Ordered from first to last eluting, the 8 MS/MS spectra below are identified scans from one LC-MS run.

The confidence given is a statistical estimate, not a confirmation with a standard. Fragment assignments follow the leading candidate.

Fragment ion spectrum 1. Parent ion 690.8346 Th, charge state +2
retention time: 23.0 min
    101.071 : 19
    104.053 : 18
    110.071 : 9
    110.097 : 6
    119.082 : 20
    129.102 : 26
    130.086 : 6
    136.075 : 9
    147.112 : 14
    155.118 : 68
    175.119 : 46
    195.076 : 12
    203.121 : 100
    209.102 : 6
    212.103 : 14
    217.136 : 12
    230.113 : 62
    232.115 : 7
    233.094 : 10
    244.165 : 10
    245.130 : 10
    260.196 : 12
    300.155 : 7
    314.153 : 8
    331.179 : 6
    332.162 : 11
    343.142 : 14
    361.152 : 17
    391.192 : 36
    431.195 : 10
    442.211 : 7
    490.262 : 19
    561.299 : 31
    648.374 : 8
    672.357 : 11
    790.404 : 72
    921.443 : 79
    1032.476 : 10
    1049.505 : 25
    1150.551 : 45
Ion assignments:
- 175.119: y1 +R
- 391.192: y3 +SE
- 490.262: y4 +V
- 561.299: y5 +A
- 790.404: y7 +TQ
- 921.443: y8 +M
- 1049.505: y9 +Q
- 1150.551: y10 +T
- 332.162: b3 +VMT
- 1032.476: y9-NH3
- 314.153: b3-H2O
- 442.211: b4-H2O
- 203.121: a2
- 212.103: int TQ-H2O
- 230.113: int TQ
- 233.094: int MT
- 343.142: int MTQ-H2O
- 361.152: int MTQ
- 101.071: Q immonium
- 104.053: M immonium
Match: VMTQMTQAVSER (firm)
Modified residues: none
Measured neutral mass: 1379.655 Da

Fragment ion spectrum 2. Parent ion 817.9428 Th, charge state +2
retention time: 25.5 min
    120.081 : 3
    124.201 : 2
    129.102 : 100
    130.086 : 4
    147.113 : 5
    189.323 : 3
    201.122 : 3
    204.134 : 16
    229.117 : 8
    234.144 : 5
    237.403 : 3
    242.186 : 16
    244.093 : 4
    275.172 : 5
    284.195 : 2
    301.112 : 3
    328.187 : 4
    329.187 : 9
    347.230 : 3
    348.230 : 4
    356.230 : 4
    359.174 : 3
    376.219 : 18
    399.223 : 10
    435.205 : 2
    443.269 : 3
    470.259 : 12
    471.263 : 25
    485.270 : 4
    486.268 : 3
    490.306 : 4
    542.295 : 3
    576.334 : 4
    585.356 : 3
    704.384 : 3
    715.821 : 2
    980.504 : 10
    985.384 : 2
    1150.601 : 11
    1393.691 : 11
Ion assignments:
- 147.113: y1 +K
- 204.134: y2 +G
- 275.172: y3 +A
- 376.219: y4 +T
- 576.334: y6 +TV
- 704.384: y7 +Q
- 980.504: y9 +EF
- 1150.601: y11 +GI
- 1393.691: y13 +NE
- 242.186: b2 +LK
- 356.230: b3 +N
- 485.270: b4 +E
- 542.295: b5 +G
- 129.102: y1-H2O
- 130.086: y1-NH3
- 301.112: int NEG
- 120.081: F immonium
Match: LKNEGIEFQTVTAGK (firm)
Modified residues: none
Measured neutral mass: 1633.871 Da

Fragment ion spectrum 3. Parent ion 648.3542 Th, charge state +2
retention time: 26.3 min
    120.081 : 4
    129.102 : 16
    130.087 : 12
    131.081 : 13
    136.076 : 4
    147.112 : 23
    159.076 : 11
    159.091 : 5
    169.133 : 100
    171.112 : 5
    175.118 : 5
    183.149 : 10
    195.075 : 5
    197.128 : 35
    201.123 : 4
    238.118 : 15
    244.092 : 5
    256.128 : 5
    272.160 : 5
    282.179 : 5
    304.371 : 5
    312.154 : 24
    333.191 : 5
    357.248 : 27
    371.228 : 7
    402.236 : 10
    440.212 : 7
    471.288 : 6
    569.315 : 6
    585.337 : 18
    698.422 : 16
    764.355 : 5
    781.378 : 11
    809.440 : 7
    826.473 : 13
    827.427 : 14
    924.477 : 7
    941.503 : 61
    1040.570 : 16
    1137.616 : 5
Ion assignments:
- 147.112: y1 +K
- 357.248: y3 +PI
- 471.288: y4 +N
- 585.337: y5 +N
- 698.422: y6 +I
- 826.473: y7 +Q
- 941.503: y8 +D
- 1040.570: y9 +V
- 1137.616: y10 +P
- 569.315: y10^2
- 159.076: b2 +AS
- 256.128: b3 +P
- 129.102: y1-H2O
- 130.087: y1-NH3
- 924.477: y8-NH3
- 238.118: b3-H2O
- 131.081: a2
- 169.133: int PV-CO
- 197.128: int PV
- 244.092: int DQ
- 312.154: int PVD
- 440.212: int PVDQ
Match: ASPVDQINNPIK (firm)
Modified residues: none
Measured neutral mass: 1294.694 Da

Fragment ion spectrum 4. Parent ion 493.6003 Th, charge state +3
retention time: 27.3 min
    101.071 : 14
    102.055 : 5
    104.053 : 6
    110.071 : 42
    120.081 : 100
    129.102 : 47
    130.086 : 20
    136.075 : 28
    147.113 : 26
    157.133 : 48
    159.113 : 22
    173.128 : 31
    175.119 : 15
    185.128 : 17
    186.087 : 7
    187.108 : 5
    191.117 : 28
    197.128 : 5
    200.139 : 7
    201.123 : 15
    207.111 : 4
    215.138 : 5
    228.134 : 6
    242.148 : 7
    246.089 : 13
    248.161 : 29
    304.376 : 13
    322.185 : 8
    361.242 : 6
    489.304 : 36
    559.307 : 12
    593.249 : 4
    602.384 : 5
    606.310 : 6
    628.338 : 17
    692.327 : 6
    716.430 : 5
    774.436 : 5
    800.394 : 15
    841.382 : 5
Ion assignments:
- 147.113: y1 +K
- 248.161: y2 +T
- 361.242: y3 +I
- 489.304: y5 +GA
- 602.384: y6 +I
- 716.430: y7 +N
- 593.249: b5
- 692.327: b6 +V
- 129.102: y1-H2O
- 130.086: y1-NH3
- 242.148: int IGA
- 120.081: F immonium
Match: FKDDSVANIGAITK (firm)
Modified residues: none
Measured neutral mass: 1477.779 Da

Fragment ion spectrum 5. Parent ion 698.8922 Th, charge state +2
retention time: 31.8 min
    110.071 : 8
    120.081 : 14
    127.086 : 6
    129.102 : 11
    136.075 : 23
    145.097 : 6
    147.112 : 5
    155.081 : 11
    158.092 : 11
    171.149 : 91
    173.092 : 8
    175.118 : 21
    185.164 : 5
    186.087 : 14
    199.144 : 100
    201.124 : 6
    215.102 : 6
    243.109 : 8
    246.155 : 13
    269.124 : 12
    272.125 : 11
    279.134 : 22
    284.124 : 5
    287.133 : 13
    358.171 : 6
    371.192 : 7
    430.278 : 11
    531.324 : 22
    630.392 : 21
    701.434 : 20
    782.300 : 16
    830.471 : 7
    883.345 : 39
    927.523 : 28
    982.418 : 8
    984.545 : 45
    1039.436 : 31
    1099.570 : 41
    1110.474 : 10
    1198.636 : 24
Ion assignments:
- 175.118: y1 +R
- 430.278: y4 +GVV
- 531.324: y5 +T
- 630.392: y6 +V
- 701.434: y7 +A
- 830.471: y8 +E
- 927.523: y9 +P
- 984.545: y10 +G
- 1099.570: y11 +D
- 1198.636: y12 +V
- 199.144: b2 +VV
- 158.092: y1-NH3
- 171.149: a2
- 127.086: int GP-CO
- 155.081: int GP
- 201.124: int VT
- 215.102: int VD
- 272.125: int VDG
- 284.124: int GPE
- 371.192: int VVDG
Match: VVVDGPEAVTGVVR (firm)
Modified residues: none
Measured neutral mass: 1395.770 Da

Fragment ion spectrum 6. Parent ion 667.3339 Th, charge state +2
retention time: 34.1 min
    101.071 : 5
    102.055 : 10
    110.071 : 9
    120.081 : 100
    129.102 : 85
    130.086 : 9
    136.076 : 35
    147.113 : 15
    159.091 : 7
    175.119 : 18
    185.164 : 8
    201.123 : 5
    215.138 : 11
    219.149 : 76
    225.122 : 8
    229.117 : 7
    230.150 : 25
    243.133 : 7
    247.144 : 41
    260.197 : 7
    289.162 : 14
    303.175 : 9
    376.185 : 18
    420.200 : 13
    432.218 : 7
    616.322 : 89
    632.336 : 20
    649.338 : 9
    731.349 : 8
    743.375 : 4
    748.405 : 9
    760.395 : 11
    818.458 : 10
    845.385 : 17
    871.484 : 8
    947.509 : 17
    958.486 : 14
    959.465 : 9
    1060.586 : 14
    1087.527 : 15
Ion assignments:
- 175.119: y1 +R
- 289.162: y3 +GG
- 420.200: y4 +M
- 616.322: y6 +PV
- 731.349: y7 +D
- 845.385: y8 +N
- 958.486: y9 +L
- 1087.527: y10 +E
- 247.144: b2 +FV
- 376.185: b3 +E
- 219.149: a2
- 201.123: int VE-CO
- 215.138: int EL-CO
- 225.122: int EL-H2O
- 229.117: int VE
- 243.133: int EL
- 102.055: E immonium
- 120.081: F immonium
Match: FVELNDPVMGGR (firm)
Modified residues: none
Measured neutral mass: 1332.653 Da

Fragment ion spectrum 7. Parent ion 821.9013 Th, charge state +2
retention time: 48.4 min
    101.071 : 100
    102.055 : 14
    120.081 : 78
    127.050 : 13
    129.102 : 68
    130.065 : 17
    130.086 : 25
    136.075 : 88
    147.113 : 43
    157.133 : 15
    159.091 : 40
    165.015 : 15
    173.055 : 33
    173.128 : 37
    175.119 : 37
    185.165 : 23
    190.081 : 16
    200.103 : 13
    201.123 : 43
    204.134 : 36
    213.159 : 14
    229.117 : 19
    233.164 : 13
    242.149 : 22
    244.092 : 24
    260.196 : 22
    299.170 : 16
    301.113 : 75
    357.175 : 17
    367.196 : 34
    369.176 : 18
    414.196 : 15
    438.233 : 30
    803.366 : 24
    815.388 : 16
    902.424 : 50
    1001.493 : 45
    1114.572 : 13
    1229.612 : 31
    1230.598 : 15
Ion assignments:
- 147.113: y1 +K
- 204.134: y2 +G
- 367.196: y3 +Y
- 438.233: y4 +A
- 815.388: y7 +TFE
- 902.424: y8 +S
- 1001.493: y9 +V
- 1114.572: y10 +I
- 1229.612: y11 +D
- 173.055: b2 +GD
- 301.113: b3 +Q
- 414.196: b4 +L
- 129.102: y1-H2O
- 130.086: y1-NH3
- 185.165: int IV-CO
- 201.123: int LD-CO
- 213.159: int IV
- 229.117: int LD
- 242.149: int QL
- 244.092: int DQ
- 357.175: int DQL
- 101.071: Q immonium
- 102.055: E immonium
- 120.081: F immonium
- 136.075: Y immonium
Match: GDQLDIVSTFEAYGK (firm)
Modified residues: none
Measured neutral mass: 1641.788 Da

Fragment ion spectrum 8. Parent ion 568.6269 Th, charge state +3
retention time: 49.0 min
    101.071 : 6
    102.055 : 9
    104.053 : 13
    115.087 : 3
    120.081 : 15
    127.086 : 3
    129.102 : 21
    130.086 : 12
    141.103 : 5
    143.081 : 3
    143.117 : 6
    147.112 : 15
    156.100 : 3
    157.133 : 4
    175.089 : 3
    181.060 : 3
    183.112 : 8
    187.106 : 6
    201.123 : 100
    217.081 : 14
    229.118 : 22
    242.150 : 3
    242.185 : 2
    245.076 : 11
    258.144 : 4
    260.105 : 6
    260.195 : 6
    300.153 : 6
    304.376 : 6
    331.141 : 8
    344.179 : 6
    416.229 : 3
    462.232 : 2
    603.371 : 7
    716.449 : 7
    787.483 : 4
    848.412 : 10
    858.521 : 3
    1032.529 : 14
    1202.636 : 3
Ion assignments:
- 147.112: y1 +K
- 462.232: y3 +WE
- 848.412: y6 +KEE
- 1032.529: y8 +AL
- 1202.636: y10 +GI
- 229.118: b2 +DL
- 300.153: b3 +A
- 129.102: y1-H2O
- 130.086: y1-NH3
- 258.144: y2-H2O
- 201.123: a2
- 115.087: int AA-CO
- 143.081: int AA
- 242.150: int GIA
- 242.185: int LK
- 260.105: int AMG
- 331.141: int AAMG
- 102.055: E immonium
- 104.053: M immonium
Match: DLAAMGIALKEEWEK (firm)
Modified residues: none
Measured neutral mass: 1702.859 Da

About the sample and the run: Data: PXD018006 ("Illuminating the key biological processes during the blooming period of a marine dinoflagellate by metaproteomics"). Derived from Prorocentrum donghaiense. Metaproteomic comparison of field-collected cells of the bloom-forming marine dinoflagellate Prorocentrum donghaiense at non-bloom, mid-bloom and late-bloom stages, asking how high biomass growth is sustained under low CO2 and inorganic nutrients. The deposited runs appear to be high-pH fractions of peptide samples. Sample conditions: material: cells (field phytoplankton); setting: coastal sea, dinoflagellate bloom area; extract: tryptic peptides, high-pH reversed-phase fraction. The proteins underwent trypsin digestion. Instrument used: Q Exactive HF. Fragmentation used: HCD.